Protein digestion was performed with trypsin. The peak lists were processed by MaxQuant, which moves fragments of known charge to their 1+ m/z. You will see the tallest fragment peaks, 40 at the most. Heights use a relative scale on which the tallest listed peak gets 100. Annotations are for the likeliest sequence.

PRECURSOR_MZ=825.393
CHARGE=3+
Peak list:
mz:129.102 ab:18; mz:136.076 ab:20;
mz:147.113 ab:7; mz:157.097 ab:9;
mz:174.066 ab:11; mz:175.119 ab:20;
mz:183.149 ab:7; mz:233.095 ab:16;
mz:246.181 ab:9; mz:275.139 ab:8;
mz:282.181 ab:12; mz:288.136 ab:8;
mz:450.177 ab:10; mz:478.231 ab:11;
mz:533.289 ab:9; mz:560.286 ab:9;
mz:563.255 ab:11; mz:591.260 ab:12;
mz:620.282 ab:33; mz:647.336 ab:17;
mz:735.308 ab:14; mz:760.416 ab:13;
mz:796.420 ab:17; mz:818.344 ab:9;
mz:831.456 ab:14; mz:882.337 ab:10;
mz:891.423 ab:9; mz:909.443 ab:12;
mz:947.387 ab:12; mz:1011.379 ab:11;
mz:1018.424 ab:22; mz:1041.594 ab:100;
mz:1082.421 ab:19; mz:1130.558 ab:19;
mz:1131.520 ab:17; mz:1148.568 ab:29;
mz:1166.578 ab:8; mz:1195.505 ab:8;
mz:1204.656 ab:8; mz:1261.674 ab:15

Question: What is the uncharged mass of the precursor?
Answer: Multiplying (m/z − 1.00728) by 3 gives a neutral mass of 2473.157 Da.

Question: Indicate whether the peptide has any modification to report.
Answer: Yes, the peptide is modified: oxidation on M16 and carbamidomethylation on C20.

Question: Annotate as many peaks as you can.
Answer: [(175.119, "y1"), (450.177, "y3"), (563.255, "y4"), (620.282, "y5"), (735.308, "y6"), (882.337, "y7"), (1011.379, "y8"), (1082.421, "y9"), (1195.505, "y10"), (909.443, "b8"), (1166.578, "b11"), (818.344, "y7-CH4SO"), (947.387, "y8-CH4SO"), (1018.424, "y9-CH4SO"), (891.423, "b8-H2O"), (1148.568, "b11-H2O")]

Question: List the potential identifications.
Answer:
1. QEQVHTSVVGTLLAEM[+15.9949]DGLC[+57.0215]DR | 99%

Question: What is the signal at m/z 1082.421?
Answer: Peak m/z 1082.421 -> y9: the last 9 residues (AEMDGLCDR), charge 1+.

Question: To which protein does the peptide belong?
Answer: ATPase family AAA domain-containing protein 2 isoform X1 (LOC118272179, A0A9R0EU13, Spodoptera frugiperda), residues 559 to 580 (other genes whose proteins hold it: 2).